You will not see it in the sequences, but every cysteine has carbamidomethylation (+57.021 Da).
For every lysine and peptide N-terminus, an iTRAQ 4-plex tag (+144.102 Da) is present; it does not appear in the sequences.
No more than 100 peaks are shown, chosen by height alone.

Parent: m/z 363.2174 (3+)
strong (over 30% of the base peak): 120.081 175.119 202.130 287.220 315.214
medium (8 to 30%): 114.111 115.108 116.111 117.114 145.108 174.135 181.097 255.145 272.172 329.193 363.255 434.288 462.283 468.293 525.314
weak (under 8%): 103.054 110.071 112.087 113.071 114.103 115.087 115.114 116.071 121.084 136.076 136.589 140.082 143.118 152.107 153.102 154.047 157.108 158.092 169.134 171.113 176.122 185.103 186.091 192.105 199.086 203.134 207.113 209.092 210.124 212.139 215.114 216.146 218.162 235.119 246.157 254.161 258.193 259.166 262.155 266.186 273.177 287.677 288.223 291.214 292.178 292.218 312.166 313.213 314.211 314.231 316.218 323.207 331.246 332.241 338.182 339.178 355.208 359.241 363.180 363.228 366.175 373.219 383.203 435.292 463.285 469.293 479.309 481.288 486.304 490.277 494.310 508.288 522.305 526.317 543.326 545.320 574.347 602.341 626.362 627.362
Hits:
1. GLFT[-18.0106]GLTPR [tentative, 40%]
2. GLFTGLT[-18.0106]PR [doubtful, 25%]
3. something unlisted [doubtful, 35%]
Localization is not certain.
Observed mass: 1086.630 Da
Ion assignments (best match): 112.087 R-17 immonium | 114.103 reporter | 114.111 reporter | 115.108 reporter | 115.114 reporter | 116.111 reporter | 117.114 reporter | 120.081 F immonium | 121.084 F immonium M+1 | 136.589 y2^2 | 143.118 int(GL-28) | 145.108 intact tag | 157.108 y1-18 | 158.092 y1-17 | 171.113 int(GL) | 174.135 a1 | 175.119 y1 | 176.122 y1 M+1 | 202.130 b1 | 203.134 b1 M+1 | 254.161 y2-18 | 255.145 y2-17 | 272.172 y2 | 273.177 y2 M+1 | 287.220 a2 | 288.223 a2 M+1 | 315.214 b2 | 316.218 b2 M+1 | 355.208 y3-18 | 373.219 y3 | 434.288 a3 | 435.292 a3 M+1 | 462.283 b3 | 463.285 b3 M+1 | 468.293 y4-18 | 469.293 y4-18 M+1 | 486.304 y4 | 525.314 y5-18 | 526.317 y5-18 M+1 | 543.326 y5 | 545.320 b4 | 574.347 a5 | 602.341 b5 | 626.362 y6 | 627.362 y6 M+1

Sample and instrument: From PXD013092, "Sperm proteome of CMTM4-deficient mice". Species sampled: Mus musculus. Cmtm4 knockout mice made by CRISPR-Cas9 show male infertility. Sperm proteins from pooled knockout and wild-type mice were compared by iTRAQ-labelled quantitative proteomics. Conditions of this sample: material: sperm; itraq mix: Cmtm4 knockout and wild type. Proteins were cut into peptides with trypsin. Recorded on Q Exactive.